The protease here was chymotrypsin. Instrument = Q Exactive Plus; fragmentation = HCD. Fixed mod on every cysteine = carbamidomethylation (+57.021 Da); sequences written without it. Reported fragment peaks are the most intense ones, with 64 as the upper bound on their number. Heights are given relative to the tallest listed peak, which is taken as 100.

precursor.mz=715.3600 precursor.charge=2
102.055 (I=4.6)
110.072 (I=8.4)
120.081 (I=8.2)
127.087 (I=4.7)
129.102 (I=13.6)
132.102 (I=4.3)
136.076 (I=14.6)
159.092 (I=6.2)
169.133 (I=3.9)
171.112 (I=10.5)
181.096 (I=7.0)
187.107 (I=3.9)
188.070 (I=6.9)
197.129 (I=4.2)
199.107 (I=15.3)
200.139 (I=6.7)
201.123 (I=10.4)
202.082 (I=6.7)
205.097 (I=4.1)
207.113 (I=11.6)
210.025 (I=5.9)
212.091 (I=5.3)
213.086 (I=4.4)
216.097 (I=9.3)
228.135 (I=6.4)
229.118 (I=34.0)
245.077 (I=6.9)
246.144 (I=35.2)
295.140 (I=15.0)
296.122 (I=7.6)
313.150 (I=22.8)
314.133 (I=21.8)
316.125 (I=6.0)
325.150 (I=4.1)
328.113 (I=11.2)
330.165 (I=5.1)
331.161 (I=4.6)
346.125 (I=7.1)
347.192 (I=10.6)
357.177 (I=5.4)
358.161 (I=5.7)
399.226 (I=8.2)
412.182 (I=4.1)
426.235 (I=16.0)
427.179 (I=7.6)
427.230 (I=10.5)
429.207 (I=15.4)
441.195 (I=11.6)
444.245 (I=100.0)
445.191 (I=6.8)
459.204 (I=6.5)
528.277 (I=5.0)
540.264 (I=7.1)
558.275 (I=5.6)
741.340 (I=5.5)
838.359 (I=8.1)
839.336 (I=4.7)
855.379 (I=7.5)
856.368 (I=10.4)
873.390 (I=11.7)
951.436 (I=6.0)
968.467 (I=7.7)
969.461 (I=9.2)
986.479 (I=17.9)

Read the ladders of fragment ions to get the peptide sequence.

Converting the precursor at m/z 715.3600 (2+) to neutral mass gives 1428.705 Da.

With water plus a proton (19.018) as the starting point, the y ladder from the C-terminus reads:
y1 132.102: +113.084 = L/I
y2 246.144: +114.042 = N
y3 347.192: +101.048 = T
y4 444.245: +97.053 = P
From the last y ion to the intact peptide (MH+): 985.47 = an unassigned stretch

b series read N-terminus first; origin at a proton (1.007):
b2 229.118: +228.111 = a gap that may be D + L/I, or E + V, or M + P (this step gives no order)
b3 358.161: +129.043 = E
b4 459.204: +101.043 = T
b5 558.275: +99.071 = V
b? 873.390: +315.115 = a gap that may be E + W (this step gives no order)
b? 986.479: +113.089 = L/I

Putting the steps together: {228.111}ETV{315.115}LPTNL. This is not a full sequence. Mass does not tell L from I, so L stands for either.

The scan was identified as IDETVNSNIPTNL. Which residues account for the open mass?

228.111: ID, 228.111 by calculation
315.115: NSN, 315.118 by calculation
Calculated mass 1428.710 Da; observed 1428.705 Da.

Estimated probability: 0.99
Matched peaks:
* 444.245 = y4
* 246.144 = y2
* 229.118 = b2
* 313.150 = int PTN
* 986.479 = b9
* 426.235 = y4-H2O
* 429.207 = int NSNI
* 199.107 = int PT
* 295.140 = int PTN-H2O
* 873.390 = b8
* 441.195 = b4-H2O
* 328.113 = int DET-H2O
* 347.192 = y3
* 171.112 = int PT-CO
* 201.123 = a2
* 856.368 = b8-NH3
* 216.097 = int TN
* 968.467 = b9-H2O
* 855.379 = b8-H2O
* 540.264 = b5-H2O
* 346.125 = int DET
* 181.096 = int PT-H2O
* 245.077 = int DE
* 445.191 = int DETV
* 202.082 = int NS
* 459.204 = b4
* 228.135 = y2-H2O
* 316.125 = int NSN
* 358.161 = b3
* 558.275 = b5
* 741.340 = b7-H2O
* 330.165 = a3
* 102.055 = immonium E
* 132.102 = y1